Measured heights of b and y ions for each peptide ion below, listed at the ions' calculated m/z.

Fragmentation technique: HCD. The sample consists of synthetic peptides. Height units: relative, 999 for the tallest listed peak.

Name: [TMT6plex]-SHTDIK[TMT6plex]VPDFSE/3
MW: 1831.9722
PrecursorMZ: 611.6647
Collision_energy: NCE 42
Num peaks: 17
148.060 230 y1
227.634 130 b2^2+
235.092 210 y2
278.158 100 b3^2+
317.202 200 b1
335.672 739 b4^2+
382.161 30 y3
392.214 50 b5^2+
454.261 320 b2
555.309 80 b3
570.843 999 b6^2+
594.241 80 y5
620.377 220 b7^2+
670.336 609 b4
693.309 10 y6
726.417 330 b9^2+
783.420 120 b5

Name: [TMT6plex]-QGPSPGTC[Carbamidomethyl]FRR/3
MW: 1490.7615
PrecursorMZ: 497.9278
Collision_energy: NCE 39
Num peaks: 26
120.081 30 Imm-F
166.114 20 y2^2+
175.119 619 y1
239.648 80 y3^2+
319.663 70 y4^2+
331.220 20 y2
358.229 340 b1
370.187 60 y5^2+
415.250 999 b2
447.224 400 y7^2+
478.288 40 y3
490.740 20 y8^2+
512.303 40 b3
539.267 90 y9^2+
567.777 490 y10^2+
599.335 789 b4
638.319 70 y4
659.332 220 b10^2+
739.367 20 y5
753.409 80 b6
796.388 40 y6
854.457 20 b7
893.441 40 y7
980.473 10 y8
1014.488 10 b8
1134.547 10 y10

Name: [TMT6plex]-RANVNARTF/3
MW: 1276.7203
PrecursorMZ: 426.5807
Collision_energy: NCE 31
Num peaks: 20
166.086 390 y1
193.639 169 b1^2+
229.158 34 b2^2+
267.134 254 y2
286.179 186 b3^2+
335.714 85 b4^2+
386.271 34 b1
392.735 559 b5^2+
423.235 119 y3
428.254 542 b6^2+
457.308 51 b2
494.272 576 y4
506.304 34 b7^2+
608.315 999 y5
670.420 17 b4
707.383 186 y6
784.463 51 b5
821.426 85 y7
855.500 34 b6
892.464 102 y8

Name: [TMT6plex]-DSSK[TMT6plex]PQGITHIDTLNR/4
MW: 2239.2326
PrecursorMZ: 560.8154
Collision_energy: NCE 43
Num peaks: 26
175.119 240 y1
289.162 50 y2
290.159 50 y7^3+
345.197 100 b1
402.246 70 y3
432.229 30 b2
434.735 110 y7^2+
438.763 789 b4^2+
487.290 50 b5^2+
503.294 559 y4
503.952 20 b10^3+
519.261 40 b3
551.319 340 b6^2+
579.830 999 b7^2+
579.989 60 b12^3+
618.321 609 y5
636.372 390 b8^2+
686.895 270 b9^2+
689.381 10 b15^3+
731.405 410 y6
755.425 30 b10^2+
868.464 90 y7
869.480 50 b12^2+
876.519 30 b4
969.511 80 y8
1139.617 20 y10

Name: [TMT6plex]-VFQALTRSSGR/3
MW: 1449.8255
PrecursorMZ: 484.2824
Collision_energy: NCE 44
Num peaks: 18
175.119 839 y1
232.140 130 y2
319.172 220 y3
329.239 979 b1
332.180 80 y6^2+
388.722 80 y7^2+
406.204 629 y4
424.241 80 y8^2+
476.307 999 b2
488.270 140 y9^2+
523.321 40 b7^2+
561.804 430 y10^2+
562.306 240 y5
604.366 999 b3
638.864 110 b10^2+
675.403 649 b4
788.487 90 b5
847.474 50 y8

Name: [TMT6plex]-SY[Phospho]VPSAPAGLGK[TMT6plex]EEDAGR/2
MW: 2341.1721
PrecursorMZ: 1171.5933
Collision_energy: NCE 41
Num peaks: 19
175.119 310 y1
232.140 70 y2
303.178 999 y3
317.202 709 b1
418.204 170 y4
547.247 130 y5
560.232 839 b2
659.300 470 b3
676.290 70 y6
714.886 70 y12^2+
842.447 100 y15^2+
843.385 70 b5
1033.548 50 y7
1090.569 130 y8
1260.675 80 y10
1428.764 240 y12
1499.802 50 y13
1586.834 50 y14
1683.886 320 y15

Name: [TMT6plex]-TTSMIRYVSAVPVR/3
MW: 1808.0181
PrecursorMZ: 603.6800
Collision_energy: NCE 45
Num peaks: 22
175.119 999 y1
186.124 10 y3^2+
274.187 40 y2
331.218 110 b1
371.240 280 y3
432.266 110 b2
460.265 150 b6^2+
470.309 60 y4
519.298 440 b3
541.346 110 y5
541.797 40 b7^2+
591.331 40 b8^2+
628.378 320 y6
634.847 290 b9^2+
650.338 450 b4
670.366 270 b10^2+
719.900 50 b11^2+
727.446 180 y7
739.911 30 y13^2+
763.422 110 b5
817.961 30 b13^2+
890.509 190 y8

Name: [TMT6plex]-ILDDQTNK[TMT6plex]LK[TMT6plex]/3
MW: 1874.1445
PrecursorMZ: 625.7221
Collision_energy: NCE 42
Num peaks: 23
343.254 999 b1
376.276 829 y1
423.812 110 y3^2+
456.338 250 b2
480.834 110 y4^2+
489.360 370 y2
531.358 90 y5^2+
571.365 490 b3
595.387 310 y6^2+
652.901 200 y7^2+
686.392 500 b4
693.903 90 b8^2+
710.414 90 y8^2+
750.445 40 b9^2+
766.956 210 y9^2+
814.451 110 b5
846.618 30 y3
915.498 60 b6
960.661 60 y4
1029.541 70 b7
1061.708 40 y5
1189.767 10 y6
1304.794 10 y7

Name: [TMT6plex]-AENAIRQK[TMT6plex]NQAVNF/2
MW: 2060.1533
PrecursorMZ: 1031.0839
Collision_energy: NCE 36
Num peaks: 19
280.129 40 y2
301.207 150 b1
430.250 160 b2
544.293 100 b3
615.330 130 b4
685.419 110 b8^2+
728.414 160 b5
742.441 250 b9^2+
759.441 30 y11^2+
806.470 659 b10^2+
816.463 140 y12^2+
841.989 999 b11^2+
884.515 90 b6
891.523 579 b12^2+
948.544 679 b13^2+
1012.574 40 b7
1049.594 50 y7
1177.653 60 y8
1333.754 60 y9

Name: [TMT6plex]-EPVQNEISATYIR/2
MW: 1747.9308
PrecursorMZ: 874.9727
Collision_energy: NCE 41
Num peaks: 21
175.119 659 y1
288.203 110 y2
359.213 999 b1
451.266 100 y3
456.266 270 b2
552.314 90 y4
555.334 350 b3
623.351 110 y5
683.393 290 b4
710.383 190 y6
797.435 180 b5
823.467 250 y7
926.478 330 b6
952.510 100 y8
1039.562 70 b7
1066.553 160 y9
1126.594 40 b8
1194.611 140 y10
1197.631 20 b9
1293.680 70 y11
1390.733 460 y12